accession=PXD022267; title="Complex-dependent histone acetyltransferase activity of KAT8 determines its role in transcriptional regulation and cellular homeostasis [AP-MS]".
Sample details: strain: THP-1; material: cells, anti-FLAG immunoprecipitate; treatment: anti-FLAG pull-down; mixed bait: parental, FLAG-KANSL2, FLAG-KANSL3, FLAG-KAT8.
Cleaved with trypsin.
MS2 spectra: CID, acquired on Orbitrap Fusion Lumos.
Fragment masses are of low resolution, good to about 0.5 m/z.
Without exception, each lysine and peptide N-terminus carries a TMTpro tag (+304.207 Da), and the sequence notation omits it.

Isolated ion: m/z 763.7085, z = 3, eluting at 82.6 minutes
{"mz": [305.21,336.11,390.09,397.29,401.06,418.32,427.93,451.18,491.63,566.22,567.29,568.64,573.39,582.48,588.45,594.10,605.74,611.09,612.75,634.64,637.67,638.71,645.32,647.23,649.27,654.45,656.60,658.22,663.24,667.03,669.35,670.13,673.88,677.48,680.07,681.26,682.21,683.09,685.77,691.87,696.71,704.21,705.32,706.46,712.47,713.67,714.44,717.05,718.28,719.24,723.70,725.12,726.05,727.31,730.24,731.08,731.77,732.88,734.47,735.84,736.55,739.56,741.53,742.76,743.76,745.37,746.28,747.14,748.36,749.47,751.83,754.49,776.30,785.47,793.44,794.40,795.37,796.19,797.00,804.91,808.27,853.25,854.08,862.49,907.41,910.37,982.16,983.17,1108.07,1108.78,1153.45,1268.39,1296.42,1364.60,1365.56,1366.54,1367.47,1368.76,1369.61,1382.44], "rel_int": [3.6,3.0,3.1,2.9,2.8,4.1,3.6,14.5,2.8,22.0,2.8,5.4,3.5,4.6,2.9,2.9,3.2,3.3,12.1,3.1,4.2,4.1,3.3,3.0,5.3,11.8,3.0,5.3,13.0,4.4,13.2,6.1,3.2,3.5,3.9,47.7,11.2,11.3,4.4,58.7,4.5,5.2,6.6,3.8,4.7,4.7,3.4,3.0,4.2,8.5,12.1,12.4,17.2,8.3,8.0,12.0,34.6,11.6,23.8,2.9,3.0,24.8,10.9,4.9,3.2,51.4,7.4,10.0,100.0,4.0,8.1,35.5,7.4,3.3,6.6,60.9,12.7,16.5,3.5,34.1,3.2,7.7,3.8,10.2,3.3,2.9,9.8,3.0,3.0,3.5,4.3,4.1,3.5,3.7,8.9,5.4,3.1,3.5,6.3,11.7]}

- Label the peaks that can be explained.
  451.18 [y1]; 566.22 [y2]; 681.26 [y3]; 794.40 [y4]; 907.41 [y5]; 719.24 [y11++]; 747.14 [y12++]; 649.27 [b3]; 796.19 [b4]; 853.25 [b5]; 1153.45 [b8]; 1268.39 [b9]; 634.64 [b9++]; 1382.44 [b11]; 691.87 [b11++]; 748.36 [b12++]; 804.91 [b13++]; 862.49 [b14++]; 776.30 [y4-H2O]; 654.45 [y10++ or b10-H2O++]; 663.24 [b10++ or y3-H2O]; 567.29 [y2 iso1]; 682.21 [y3 iso1]; 795.37 [y4 iso1]; 797.00 [b4 iso1]; 854.08 [b5 iso1]

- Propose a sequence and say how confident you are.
  #1 DDNFGEGNDGGILDDK	confident

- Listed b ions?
  b3, b4, b5, b8, b9, b11, b12, b13 and b14.

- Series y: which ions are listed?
  y1, y2, y3, y4, y5, y11 and y12.

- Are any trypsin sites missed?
  Missed cleavages: none.